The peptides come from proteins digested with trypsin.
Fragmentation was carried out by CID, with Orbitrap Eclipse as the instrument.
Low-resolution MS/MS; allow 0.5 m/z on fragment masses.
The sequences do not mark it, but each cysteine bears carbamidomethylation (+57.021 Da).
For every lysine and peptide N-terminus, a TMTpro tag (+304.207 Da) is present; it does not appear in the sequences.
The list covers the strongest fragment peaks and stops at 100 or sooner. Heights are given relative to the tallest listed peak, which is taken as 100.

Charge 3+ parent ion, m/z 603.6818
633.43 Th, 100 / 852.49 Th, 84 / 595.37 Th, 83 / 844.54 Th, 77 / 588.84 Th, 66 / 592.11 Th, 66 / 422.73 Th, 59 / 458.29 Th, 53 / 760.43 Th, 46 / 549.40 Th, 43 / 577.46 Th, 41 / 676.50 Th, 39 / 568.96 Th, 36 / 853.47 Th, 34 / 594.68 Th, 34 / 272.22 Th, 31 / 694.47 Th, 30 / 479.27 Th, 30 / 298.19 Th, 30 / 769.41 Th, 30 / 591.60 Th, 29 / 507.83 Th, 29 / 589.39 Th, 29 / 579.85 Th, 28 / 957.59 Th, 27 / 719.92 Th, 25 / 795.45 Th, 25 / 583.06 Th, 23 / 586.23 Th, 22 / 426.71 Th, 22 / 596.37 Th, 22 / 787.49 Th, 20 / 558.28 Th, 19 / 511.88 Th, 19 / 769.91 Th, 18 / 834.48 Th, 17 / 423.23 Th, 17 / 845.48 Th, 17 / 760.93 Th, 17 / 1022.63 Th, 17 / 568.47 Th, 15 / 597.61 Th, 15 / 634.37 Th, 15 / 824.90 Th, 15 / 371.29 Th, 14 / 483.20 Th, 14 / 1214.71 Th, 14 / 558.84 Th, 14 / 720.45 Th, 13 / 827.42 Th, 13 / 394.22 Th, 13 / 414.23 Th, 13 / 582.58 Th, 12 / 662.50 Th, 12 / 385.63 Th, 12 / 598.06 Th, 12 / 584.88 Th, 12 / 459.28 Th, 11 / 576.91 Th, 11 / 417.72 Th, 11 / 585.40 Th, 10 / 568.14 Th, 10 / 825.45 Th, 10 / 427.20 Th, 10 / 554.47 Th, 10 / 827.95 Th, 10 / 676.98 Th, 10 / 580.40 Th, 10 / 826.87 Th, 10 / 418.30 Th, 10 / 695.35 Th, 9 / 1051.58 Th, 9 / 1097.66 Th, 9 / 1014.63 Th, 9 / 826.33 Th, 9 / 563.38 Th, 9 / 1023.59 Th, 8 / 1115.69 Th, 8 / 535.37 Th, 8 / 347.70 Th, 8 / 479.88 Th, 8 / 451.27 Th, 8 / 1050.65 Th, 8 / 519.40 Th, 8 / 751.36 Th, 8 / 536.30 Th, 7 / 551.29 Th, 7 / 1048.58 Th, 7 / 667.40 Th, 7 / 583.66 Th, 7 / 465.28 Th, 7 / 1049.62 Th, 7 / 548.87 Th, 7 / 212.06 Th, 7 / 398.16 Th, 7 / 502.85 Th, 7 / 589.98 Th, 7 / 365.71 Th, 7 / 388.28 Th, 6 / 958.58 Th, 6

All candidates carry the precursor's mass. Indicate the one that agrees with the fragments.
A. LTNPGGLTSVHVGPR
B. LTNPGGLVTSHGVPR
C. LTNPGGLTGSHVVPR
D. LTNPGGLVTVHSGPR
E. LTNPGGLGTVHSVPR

E; LTNPGGLGTVHSVPR. For the b and y ions, the match counts are 15 for A, 16 for B, 20 for C, 14 for D and 27 for E.

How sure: 99%
Matched peaks: 633.43 = b3, 852.49 = y8, 595.37 = y5, 844.54 = b6, 588.84 = y12 2+, 458.29 = y4, 760.43 = b13-H2O 2+, 549.40 = b9-H2O 2+, 676.50 = b11 2+, 853.47 = y8 isotope, 272.22 = y2, 694.47 = y6, 479.27 = b7 2+, 298.19 = y5 2+, 769.41 = b13 2+ or b5-H2O, 507.83 = b8 2+, 957.59 = b7, 719.92 = b12 2+, 795.45 = y7, 426.71 = y8 2+, 596.37 = y5 isotope, 787.49 = b5, 558.28 = b9 2+, 511.88 = y10 2+, 845.48 = b6 isotope, 1022.63 = y10, 634.37 = b3 isotope, 371.29 = y3, 1214.71 = b10, 459.28 = y4 isotope, 418.30 = b1, 695.35 = y6 isotope, 1097.66 = b9-H2O, 1014.63 = b8, 1023.59 = y10 isotope, 1115.69 = b9, 347.70 = y6 2+, 519.40 = b2, 667.40 = b11-H2O 2+, 398.16 = y7 2+, 502.85 = y10-H2O 2+, 958.58 = b7 isotope